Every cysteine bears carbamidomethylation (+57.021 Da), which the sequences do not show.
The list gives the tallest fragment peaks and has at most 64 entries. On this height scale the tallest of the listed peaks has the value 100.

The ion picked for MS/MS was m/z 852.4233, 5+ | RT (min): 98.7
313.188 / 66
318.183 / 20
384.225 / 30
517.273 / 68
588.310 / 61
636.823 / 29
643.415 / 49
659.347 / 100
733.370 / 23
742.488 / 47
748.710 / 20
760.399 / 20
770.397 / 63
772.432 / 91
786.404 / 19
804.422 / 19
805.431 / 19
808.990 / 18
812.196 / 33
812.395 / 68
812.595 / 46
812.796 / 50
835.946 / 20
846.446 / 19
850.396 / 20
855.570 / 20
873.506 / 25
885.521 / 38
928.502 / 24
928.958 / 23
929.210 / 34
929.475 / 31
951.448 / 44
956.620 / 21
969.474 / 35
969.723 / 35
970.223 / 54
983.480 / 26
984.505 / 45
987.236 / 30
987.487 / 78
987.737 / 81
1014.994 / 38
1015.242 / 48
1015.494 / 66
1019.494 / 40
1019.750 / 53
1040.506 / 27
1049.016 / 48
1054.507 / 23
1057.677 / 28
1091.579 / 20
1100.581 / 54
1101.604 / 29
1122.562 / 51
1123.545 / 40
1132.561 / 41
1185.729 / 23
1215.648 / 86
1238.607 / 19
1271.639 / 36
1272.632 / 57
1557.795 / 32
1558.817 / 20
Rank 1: AIQAYGMKPHDIFEANDLFENGNMTQVQTTLVALAGLAK, carrying a potassium ion in place of a proton (+37.956 Da) at an undetermined site, 0.40
Measured neutral mass: 4257.080 Da
What each peak is: b_3+ 313.188, b_4+ 384.225, y_7+ 643.415, y_8+ 742.488, y_9+ 855.570, b_17++ 951.448, y_10+ 956.620, y_20-NH3++ 1040.506, y_20++ 1049.016, y_11+ 1057.677, y_21++ 1122.562, y_31+++ 1132.561, y_12+ 1185.729

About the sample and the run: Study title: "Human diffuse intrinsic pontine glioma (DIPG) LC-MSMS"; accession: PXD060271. Taxon: Homo sapiens. The protease here was trypsin. MS instrument: Q Exactive HF | fragmentation: HCD.